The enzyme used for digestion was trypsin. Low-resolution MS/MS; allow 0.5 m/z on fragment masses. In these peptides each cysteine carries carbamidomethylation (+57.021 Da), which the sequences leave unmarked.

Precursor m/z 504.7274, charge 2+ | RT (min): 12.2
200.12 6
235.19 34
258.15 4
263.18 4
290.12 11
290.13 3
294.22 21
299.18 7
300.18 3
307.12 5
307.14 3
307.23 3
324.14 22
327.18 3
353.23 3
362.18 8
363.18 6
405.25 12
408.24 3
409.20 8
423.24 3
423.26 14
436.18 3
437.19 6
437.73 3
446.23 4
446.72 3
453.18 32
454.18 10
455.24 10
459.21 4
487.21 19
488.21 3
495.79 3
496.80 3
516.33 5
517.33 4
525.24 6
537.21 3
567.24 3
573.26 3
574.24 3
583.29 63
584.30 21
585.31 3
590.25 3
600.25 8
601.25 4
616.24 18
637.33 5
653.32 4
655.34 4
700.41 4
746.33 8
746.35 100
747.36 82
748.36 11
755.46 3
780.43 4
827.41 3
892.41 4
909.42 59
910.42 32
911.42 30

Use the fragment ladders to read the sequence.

Precursor m/z = 504.7274, charge = 2+, neutral mass = 1007.440 Da.

y ladder, read from the C-terminal end, beginning with water plus a proton (19.018):
y2 294.22: +275.20 = perhaps C(+57.02) + D, or F + K/Q, or K/Q + M(+15.99) (order unknown)
y3 423.26: +129.04 = E
y4 583.29: +160.03 = C(+57.02)
y5 746.35: +163.06 = Y
y6 909.42: +163.07 = Y
Mass difference, last y ion to MH+: 99.03 = V

From these steps alone: VYYCE(275.20 Da).

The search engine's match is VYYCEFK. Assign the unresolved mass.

FK weighs 275.163, for the gap of 275.20.
Whole peptide: calculated 1007.442 Da, measured 1007.440.

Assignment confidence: strong, 95%
Peak assignments:
y5 746.35
y4 583.29
y6 909.42
a2 235.19
y6 13C 910.42
y4 13C 584.30
y2 294.22
y3 423.26
y3-H2O 405.25
y6-NH3 892.41
b2 263.18
b3-H2O 408.24